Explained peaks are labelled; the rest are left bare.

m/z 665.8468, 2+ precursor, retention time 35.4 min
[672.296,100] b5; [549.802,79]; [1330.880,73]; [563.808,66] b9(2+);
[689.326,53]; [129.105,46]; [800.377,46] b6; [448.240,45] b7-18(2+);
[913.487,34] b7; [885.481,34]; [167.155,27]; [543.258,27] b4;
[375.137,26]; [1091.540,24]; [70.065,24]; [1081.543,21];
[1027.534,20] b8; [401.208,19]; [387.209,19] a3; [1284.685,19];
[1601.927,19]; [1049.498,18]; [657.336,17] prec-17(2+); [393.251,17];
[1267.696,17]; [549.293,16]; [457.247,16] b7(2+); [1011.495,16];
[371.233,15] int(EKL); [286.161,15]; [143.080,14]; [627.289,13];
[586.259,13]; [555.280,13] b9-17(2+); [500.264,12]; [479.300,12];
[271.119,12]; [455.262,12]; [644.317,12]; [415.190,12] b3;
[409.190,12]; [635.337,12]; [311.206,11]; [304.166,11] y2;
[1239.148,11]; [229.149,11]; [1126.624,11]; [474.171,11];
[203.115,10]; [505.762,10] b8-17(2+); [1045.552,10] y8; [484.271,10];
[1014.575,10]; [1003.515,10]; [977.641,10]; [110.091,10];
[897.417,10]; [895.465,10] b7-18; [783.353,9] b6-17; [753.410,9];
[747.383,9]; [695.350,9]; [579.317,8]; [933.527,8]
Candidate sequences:
#1 REEQEKLNVW (very high, 99%)
PTMs: none; Elemental formula: C58H91N17O19; Monoisotopic mass: 1329.6677 Da; Precursor error: +8.5 ppm; Share of listed intensity explained: 36%; Bonds covered: 8 of 9; Protein match: Protein RRP5 homolog (PDCD11, Q14690); Residues the ladder does not order: R1-E2

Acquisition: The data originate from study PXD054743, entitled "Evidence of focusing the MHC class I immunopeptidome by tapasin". This one is from Homo sapiens. Sample details: strain: LCL 721.220; material: B-lymphoblast cell line; genotype: HLA-B*44:02 with tapasin; extract: MHC class I immunoaffinity purified peptides, acid eluted; fraction: 7. Take into account that no protease digestion was applied to these peptides. The peptides were measured on TripleTOF 5600.